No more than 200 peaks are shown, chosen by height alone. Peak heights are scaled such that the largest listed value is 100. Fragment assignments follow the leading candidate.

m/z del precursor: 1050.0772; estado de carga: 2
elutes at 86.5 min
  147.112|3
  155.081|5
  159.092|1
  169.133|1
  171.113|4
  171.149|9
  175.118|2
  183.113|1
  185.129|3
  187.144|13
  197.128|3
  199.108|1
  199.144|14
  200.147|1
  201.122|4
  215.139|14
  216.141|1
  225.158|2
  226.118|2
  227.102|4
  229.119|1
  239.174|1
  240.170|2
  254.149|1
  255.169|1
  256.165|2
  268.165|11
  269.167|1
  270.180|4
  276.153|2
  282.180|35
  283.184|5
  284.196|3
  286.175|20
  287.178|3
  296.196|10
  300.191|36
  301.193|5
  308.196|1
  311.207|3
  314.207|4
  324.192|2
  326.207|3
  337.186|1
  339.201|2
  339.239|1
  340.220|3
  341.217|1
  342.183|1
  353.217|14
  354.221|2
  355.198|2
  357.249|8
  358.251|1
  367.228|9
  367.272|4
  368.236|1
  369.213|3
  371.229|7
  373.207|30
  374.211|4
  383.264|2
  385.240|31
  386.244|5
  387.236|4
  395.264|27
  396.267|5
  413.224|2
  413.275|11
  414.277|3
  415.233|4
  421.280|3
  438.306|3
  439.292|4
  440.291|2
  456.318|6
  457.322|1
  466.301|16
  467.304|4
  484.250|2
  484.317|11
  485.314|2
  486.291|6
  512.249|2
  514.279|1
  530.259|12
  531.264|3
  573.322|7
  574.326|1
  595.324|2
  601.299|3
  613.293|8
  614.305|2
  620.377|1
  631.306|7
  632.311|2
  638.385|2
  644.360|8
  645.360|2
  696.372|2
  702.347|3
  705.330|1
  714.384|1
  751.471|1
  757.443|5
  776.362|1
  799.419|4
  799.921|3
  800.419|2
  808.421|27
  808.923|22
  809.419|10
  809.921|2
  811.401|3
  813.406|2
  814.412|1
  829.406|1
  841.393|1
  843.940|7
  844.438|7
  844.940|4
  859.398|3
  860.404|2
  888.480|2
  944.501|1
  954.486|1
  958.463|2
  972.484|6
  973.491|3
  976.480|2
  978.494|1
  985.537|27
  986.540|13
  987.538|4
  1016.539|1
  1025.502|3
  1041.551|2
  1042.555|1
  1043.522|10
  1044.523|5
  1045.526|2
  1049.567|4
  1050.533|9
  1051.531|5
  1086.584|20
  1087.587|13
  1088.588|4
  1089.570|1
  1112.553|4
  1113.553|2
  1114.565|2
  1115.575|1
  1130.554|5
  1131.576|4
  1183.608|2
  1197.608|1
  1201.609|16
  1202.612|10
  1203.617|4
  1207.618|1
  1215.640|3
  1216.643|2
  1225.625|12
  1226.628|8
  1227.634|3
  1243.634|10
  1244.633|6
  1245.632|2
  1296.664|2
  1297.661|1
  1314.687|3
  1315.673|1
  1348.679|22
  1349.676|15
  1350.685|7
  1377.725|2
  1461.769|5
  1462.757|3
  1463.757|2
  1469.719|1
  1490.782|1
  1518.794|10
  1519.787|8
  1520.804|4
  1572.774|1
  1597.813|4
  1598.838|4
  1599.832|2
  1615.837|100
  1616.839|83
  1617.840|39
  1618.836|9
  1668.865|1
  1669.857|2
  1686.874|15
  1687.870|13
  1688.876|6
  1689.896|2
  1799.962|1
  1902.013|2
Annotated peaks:
- 147.112: y1+
- 276.153: y2+
- 373.207: y3+
- 486.291: y4+
- 573.322: y5+
- 644.360: y6+
- 757.443: y7+
- 888.480: y8+
- 985.537: y9+
- 1086.584: y10+
- 1201.609: y11+
- 1348.679: y12+
- 1461.769: y13+
- 1518.794: y14+
- 1615.837: y15+
- 808.421: y15++
- 1686.874: y16+
- 843.940: y16++
- 1799.962: y17+
- 199.144: b2+
- 300.191: b3+
- 413.275: b4+
- 484.317: b5+
- 638.385: b7+
- 751.471: b8+
- 355.198: y3-H2O+
- 1183.608: y11-H2O+
- 1597.813: y15-H2O+
- 799.419: y15-H2O++
- 1668.865: y16-H2O+
- 1669.857: y16-NH3+
- 282.180: b3-H2O+
- 395.264: b4-H2O+
- 466.301: b5-H2O+
- 620.377: b7-H2O+
- 171.149: a2+
- 456.318: a5+
- 155.081: PG internal
- 171.113: GL internal
- 183.113: VT-H2O internal
- 185.129: IA internal
- 187.144: TI-CO internal
- 197.128: TI-H2O internal
- 199.108: TP internal
- 201.122: VT internal
- 215.139: TI internal
- 226.118: APG internal
- 227.102: PE internal
- 268.165: PGL internal
- 286.175: TIA internal
- 296.196: VTI-H2O internal
- 314.207: VTI internal
- 339.201: IAPG internal
- 342.183: PML internal
- 369.213: ASLP internal
- 413.224: PMLA internal
- 415.233: PGLF internal
- 530.259: PGLFD internal
- 631.306: PGLFDT internal
- 200.147: b2+ isotope
- 216.141: TI internal isotope
- 269.167: PGL internal isotope
- 283.184: b3-H2O+ isotope
- 287.178: TIA internal isotope
- 301.193: b3+ isotope
- 374.211: y3+ isotope
- 396.267: b4-H2O+ isotope
- 414.277: b4+ isotope
- 457.322: a5+ isotope
- 467.304: b5-H2O+ isotope
- 531.264: PGLFD internal isotope
- 574.326: y5+ isotope
- 632.311: PGLFDT internal isotope
- 645.360: y6+ isotope
- 799.921: y15-H2O++ isotope
- 800.419: y15-H2O++ 2nd isotope
- 808.923: y15++ isotope
- 809.419: y15++ 2nd isotope
- 809.921: y15++ 3rd isotope
- 844.438: y16++ isotope
- 844.940: y16++ 2nd isotope
- 986.540: y9+ isotope
- 987.538: y9+ 2nd isotope
- 1087.587: y10+ isotope
- 1088.588: y10+ 2nd isotope
- 1202.612: y11+ isotope
- 1203.617: y11+ 2nd isotope
- 1349.676: y12+ isotope
- 1350.685: y12+ 2nd isotope
- 1519.787: y14+ isotope
- 1616.839: y15+ isotope
- 1617.840: y15+ 2nd isotope
- 1618.836: y15+ 3rd isotope
- 1687.870: y16+ isotope
- 1688.876: y16+ 2nd isotope
Top hit: VVTIAPGLFDTPMLASLPEK
Confidence: confident, 99%
Alternatives: none
Modified residues: none | Molecular formula: C97H159N21O28S | Theoretical neutral mass: 2098.1384 Da | Intensity explained: 74% | Backbone bonds with an ion: 18 of 19 | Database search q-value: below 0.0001 | Measured neutral mass: 2098.140 Da | Residues the ladder does not order: none

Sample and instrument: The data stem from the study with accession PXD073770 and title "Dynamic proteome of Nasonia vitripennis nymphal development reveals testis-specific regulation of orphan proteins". The analysed material came from Nasonia vitripennis. Cleaved with trypsin. The mass spectrometer used for acquisition was Q Exactive HF.